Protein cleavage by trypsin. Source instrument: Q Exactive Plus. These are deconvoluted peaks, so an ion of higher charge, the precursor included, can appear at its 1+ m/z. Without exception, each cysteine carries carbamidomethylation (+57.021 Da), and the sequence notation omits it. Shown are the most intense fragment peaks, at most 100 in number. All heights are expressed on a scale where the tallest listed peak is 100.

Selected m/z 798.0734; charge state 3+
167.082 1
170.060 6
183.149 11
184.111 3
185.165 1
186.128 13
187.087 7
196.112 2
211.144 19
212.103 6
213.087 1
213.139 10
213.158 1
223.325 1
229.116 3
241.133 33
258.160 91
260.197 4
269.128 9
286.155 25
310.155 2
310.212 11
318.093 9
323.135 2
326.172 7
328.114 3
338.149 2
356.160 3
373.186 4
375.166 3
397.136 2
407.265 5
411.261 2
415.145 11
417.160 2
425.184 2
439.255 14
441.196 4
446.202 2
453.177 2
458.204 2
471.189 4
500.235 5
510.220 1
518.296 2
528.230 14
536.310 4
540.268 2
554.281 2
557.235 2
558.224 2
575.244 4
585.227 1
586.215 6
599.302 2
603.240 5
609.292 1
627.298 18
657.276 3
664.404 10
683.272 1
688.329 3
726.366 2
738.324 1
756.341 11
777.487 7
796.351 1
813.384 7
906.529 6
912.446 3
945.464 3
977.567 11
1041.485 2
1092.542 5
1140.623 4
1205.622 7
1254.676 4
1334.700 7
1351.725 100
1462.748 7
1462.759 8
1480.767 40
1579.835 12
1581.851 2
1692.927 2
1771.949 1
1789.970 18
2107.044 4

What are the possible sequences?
{"WVSDDPLVEPNYAEIKEFLK": 0.99}

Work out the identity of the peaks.
internal PL-CO 183.149
internal LV-CO 185.165
internal PL 211.144
internal PN 212.103
internal DP 213.087
internal LV 213.158
internal VE 229.116
a2 258.160
y2 260.197
b2 286.155
internal PLV 310.212
internal SDD 318.093
internal DPL 326.172
internal DDP 328.114
b3 373.186
internal PNY 375.166
y3 407.265
internal SDDP 415.145
internal VSDD 417.160
internal PLVE 439.255
internal DDPL 441.196
internal PNYA 446.202
y4-H2O 518.296
y4 536.310
a5 575.244
b5-H2O 585.227
b5 603.240
y5 664.404
internal PNYAEI 688.329
y6 777.487
b7 813.384
y7 906.529
b8 912.446
y8 977.567
b9 1041.485
y9 1140.623
y10 1254.676
y11-NH3 1334.700
y11 1351.725
y12-H2O 1462.759
y12 1480.767
y13 1579.835
y14 1692.927
y15-H2O 1771.949
y15 1789.970
y18 2107.044

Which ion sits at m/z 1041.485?
Assignment for m/z 1041.485: b9, i.e. the first 9 residues (WVSDDPLVE), charge 1+.